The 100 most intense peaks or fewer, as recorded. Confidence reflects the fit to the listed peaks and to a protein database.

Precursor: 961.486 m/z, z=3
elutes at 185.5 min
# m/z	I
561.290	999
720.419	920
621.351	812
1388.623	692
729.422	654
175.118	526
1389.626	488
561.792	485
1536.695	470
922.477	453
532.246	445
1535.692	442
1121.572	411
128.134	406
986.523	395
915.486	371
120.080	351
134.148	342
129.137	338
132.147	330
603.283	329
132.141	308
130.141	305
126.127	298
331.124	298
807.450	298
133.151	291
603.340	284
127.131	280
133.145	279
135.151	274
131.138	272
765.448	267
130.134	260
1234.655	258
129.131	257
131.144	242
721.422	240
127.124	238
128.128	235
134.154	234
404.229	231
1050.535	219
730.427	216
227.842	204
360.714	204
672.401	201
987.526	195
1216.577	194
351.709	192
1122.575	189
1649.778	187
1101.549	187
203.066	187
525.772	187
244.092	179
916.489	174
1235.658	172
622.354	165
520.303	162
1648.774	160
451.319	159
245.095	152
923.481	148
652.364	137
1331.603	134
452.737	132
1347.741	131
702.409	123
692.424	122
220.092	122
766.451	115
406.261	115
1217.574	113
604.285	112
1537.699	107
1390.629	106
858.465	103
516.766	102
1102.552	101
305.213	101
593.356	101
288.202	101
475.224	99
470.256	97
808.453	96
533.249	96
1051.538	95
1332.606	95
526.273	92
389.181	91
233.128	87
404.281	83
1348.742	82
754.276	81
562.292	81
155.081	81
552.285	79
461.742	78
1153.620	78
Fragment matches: 175.118 [y1] | 288.202 [y2] | 672.401 [y6] | 729.422 [y7] | 858.465 [y8] | 915.486 [y9] | 986.523 [y10] | 1101.549 [y11] | 1216.577 [y12] | 1331.603 [y13] | 1388.623 [y14] | 1535.692 [y15] | 1648.774 [y16] | 406.261 [b1] | 520.303 [b3] | 621.351 [b4] | 720.419 [b5] | 807.450 [b6] | 922.477 [b7] | 1050.535 [b8] | 1121.572 [b9] | 1234.655 [b10] | 1347.741 [b11] | 603.340 [b4-18] | 702.409 [b5-18] | 593.356 [a4] | 692.424 [a5] | 155.081 [int(GP)] | 203.066 [int(SD)] | 244.092 [int(DQ)] | 331.124 [int(SDQ)] | 120.080 [immonium F] | 305.213 [whole tag] | 126.127 [reporter] | 127.124 [reporter] | 127.131 [reporter] | 128.128 [reporter] | 128.134 [reporter] | 129.131 [reporter] | 129.137 [reporter] | 130.134 [reporter] | 130.141 [reporter] | 131.138 [reporter] | 131.144 [reporter] | 132.141 [reporter] | 132.147 [reporter] | 133.145 [reporter] | 133.151 [reporter] | 134.148 [reporter] | 134.154 [reporter] | 135.151 [reporter] | 622.354 [b4 13C] | 721.422 [b5 13C] | 730.427 [y7 13C] | 808.453 [b6 13C] | 916.489 [y9 13C] | 923.481 [b7 13C] | 987.526 [y10 13C] | 1051.538 [b8 13C] | 1102.552 [y11 13C] | 1122.575 [b9 13C] | 1217.574 [y12 13C] | 1235.658 [b10 13C] | 1332.606 [y13 13C] | 1348.742 [b11 13C] | 1389.626 [y14 13C] | 1390.629 [y14 13C2] | 1536.695 [y15 13C] | 1537.699 [y15 13C2] | 1649.778 [y16 13C]
Matches:
- (tmtpro)-TGGTVSDQALLFGDDDAGEGPSSLIR - almost certain
Formula: C116[13C]7H197N31[15N]2O46
Calculated monoisotopic mass: 2881.4266 Da
Cleavages seen: 21 of 25
Source protein: ATP-dependent RNA helicase DDX24 (DDX24, Q9GZR7)
Residues: 321-346
Protein's organism: Homo sapiens
Observed mass: 2881.436 Da

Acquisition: Sample from Homo sapiens. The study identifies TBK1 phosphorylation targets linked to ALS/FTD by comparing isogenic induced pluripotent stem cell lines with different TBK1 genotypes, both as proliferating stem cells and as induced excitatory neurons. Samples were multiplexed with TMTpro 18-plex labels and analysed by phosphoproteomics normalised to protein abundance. Sample details: method: TMTpro 18-plex, Orbitrap HCD MS2. For digestion, trypsin was used. MS2 fragmentation method: HCD.